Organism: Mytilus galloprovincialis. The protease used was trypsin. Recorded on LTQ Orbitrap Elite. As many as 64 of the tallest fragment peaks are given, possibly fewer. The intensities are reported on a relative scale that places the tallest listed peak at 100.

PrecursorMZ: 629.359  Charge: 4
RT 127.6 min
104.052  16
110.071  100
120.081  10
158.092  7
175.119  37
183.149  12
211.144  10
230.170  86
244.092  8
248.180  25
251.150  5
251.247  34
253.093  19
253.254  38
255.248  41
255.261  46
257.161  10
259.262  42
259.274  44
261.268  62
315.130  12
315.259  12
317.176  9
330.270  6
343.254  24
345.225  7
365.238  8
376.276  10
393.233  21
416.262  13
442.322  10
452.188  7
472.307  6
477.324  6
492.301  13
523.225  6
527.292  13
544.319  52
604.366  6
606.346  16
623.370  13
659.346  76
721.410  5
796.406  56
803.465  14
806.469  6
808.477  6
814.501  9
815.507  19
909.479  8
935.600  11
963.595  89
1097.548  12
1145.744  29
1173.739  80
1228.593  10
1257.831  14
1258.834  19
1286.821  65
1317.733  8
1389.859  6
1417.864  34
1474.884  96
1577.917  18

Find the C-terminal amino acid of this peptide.
Residue: arginine (R).

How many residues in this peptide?
Peptide length = 18 residues.

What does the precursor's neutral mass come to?
2513.407 Da, where the mass equals 4 times (m/z − 1.00728).

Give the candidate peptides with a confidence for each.
(tmt)-YVNK(tmt)PLLMGMLHDQAAVR
How sure: 0.99

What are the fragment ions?
104.052 is imm M, 110.071 is imm H, 158.092 is y1-NH3, 175.119 is y1, 183.149 is internal-PL-CO, 211.144 is internal-PL, 230.170 is cleaved tag, 244.092 is internal-DQ, 251.150 is internal-LH, 253.093 is internal-HD, 257.161 is y2-NH3, 315.130 is internal-DQA, 345.225 is y3, 365.238 is a1, 393.233 is b1, 416.262 is y4, 452.188 is internal-HDQA, 472.307 is internal-NK(tmt), 492.301 is b2, 527.292 is y5-NH3, 544.319 is y5, 606.346 is b3, 659.346 is y6, 796.406 is y7, 803.465 is b10 2+, 935.600 is a4, 963.595 is b4, 1097.548 is y10, 1145.744 is a6, 1173.739 is b6, 1228.593 is y11, 1258.834 is a7, 1286.821 is b7, 1389.859 is a8, 1417.864 is b8, 1474.884 is b9